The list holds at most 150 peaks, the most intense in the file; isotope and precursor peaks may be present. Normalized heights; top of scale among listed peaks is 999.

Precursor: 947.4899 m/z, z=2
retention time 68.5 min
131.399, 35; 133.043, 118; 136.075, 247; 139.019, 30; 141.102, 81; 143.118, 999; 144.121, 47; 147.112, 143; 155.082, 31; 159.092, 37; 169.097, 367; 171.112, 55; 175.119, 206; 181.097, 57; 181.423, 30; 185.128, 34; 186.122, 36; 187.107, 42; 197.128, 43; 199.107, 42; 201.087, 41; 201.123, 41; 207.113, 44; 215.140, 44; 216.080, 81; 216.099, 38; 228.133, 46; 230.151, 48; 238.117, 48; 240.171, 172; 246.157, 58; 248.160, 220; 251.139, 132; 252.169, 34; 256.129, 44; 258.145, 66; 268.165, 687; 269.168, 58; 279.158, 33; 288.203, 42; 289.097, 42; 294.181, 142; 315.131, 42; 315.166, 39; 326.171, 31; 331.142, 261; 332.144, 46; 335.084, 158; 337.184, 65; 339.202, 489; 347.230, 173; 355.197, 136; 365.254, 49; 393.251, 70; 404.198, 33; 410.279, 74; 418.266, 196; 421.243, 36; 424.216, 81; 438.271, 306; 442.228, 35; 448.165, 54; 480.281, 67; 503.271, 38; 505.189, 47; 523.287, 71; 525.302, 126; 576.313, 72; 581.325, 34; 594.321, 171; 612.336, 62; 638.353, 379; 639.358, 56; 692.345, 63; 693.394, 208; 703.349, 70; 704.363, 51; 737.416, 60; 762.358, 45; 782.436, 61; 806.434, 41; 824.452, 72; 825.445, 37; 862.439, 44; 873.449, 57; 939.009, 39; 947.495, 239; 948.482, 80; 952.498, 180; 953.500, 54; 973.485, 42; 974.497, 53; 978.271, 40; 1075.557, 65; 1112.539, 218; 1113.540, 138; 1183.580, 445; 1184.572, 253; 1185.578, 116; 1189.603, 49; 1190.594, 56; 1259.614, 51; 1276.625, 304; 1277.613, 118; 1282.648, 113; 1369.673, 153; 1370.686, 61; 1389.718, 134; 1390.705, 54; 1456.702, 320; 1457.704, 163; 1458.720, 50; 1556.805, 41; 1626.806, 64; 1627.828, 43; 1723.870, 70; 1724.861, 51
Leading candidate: [Carbamidomethyl]-LPAVSSVAC[Carbamidomethyl]GASVGYAVTK - fairly confident, 85%; or another sequence or form - doubtful, 15%
Formula: C82H136N22O27S; Calculated mass: 1892.9666 Da; Error: -0.7 ppm; Stretches of unproven order: G10-A11
Fragment matches:
* 147.112 = y1 +K
* 248.160 = y2 +T
* 347.230 = y3 +V
* 418.266 = y4 +A
* 581.325 = y5 +Y
* 638.353 = y6 +G
* 737.416 = y7 +V
* 824.452 = y8 +S
* 952.498 = y10 +GA
* 1112.539 = y11 +C[Carbamidomethyl]
* 1183.580 = y12 +A
* 1282.648 = y13 +V
* 1369.673 = y14 +S
* 1456.702 = y15 +S
* 1626.806 = y17 +AV
* 1723.870 = y18 +P
* 862.439 = y18++
* 171.112 = b1 +[Carbamidomethyl]-L
* 268.165 = b2 +P
* 339.202 = b3 +A
* 438.271 = b4 +V
* 525.302 = b5 +S
* 612.336 = b6 +S
* 782.436 = b8 +VA
* 230.151 = y2-H2O
* 806.434 = y8-H2O
* 594.321 = b6-H2O
* 693.394 = b7-H2O
* 143.118 = a1
* 240.171 = a2
* 947.495 = prec++
* 141.102 = int PA-CO
* 169.097 = int PA
* 187.107 = int VS
* 201.123 = int VT
* 216.099 = int GAS
* 258.145 = int AVS
* 289.097 = int AC[Carbamidomethyl]G
* 315.166 = int GASV
* 331.142 = int VAC[Carbamidomethyl]
* 355.197 = int PAVS
* 442.228 = int PAVSS
* 133.043 = immonium C(cam)
* 136.075 = immonium Y
* 144.121 = a1 13C
* 269.168 = b2 13C
* 332.144 = int VAC[Carbamidomethyl] 13C
* 639.358 = y6 13C
* 953.500 = y10 13C
* 1113.540 = y11 13C
* 1370.686 = y14 13C
* 1457.704 = y15 13C
* 1458.720 = y15 13C2
* 1724.861 = y18 13C

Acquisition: Source organism: Homo sapiens. Sample conditions: strain: UM-UC-3; material: cultured cells; genotype: HDAC5 overexpression (lentiviral); health: urothelial carcinoma; medium: DMEM GlutaMAX with 10% fetal calf serum. Protease: trypsin. Spectra were recorded on Q Exactive using HCD fragmentation.